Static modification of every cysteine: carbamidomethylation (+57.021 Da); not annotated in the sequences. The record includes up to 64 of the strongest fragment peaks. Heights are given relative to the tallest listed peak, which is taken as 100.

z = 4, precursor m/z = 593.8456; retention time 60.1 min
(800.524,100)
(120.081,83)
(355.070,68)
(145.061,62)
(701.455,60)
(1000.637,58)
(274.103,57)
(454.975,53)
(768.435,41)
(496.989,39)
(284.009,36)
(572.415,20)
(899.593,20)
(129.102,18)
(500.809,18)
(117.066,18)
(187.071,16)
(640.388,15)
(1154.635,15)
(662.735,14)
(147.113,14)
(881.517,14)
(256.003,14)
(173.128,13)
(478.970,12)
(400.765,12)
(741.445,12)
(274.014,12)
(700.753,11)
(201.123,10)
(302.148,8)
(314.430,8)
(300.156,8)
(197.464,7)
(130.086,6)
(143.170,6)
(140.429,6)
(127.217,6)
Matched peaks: 117.066 -> a2; 120.081 -> Imm-F; 129.102 -> y1-H2O; 130.086 -> y1-NH3; 145.061 -> b2; 147.113 -> y1; 173.128 -> int TV-CO; 187.071 -> int GE; 201.123 -> int TV; 274.103 -> b3; 300.156 -> int GEL; 400.765 -> y7²⁺; 572.415 -> y5; 662.735 -> y18³⁺; 701.455 -> y6; 800.524 -> y7; 899.593 -> y8; 1000.637 -> y9
Putative IDs: {"SGELAVRALEQFATVVEAKLIK": 0.90}
Mods: none | Chemical formula: C107H182N28O32 | Calculated mass: 2371.3475 Da | Matched intensity: 60% | Bonds covered: 9 of 21 | Protein: Very long-chain specific acyl-CoA dehydrogenase, mitochondrial (ACADVL, P49748) | Residues: 532-553

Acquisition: This sample is of Homo sapiens origin. Enzymatic digestion was performed using trypsin. Fragmentation mode: HCD.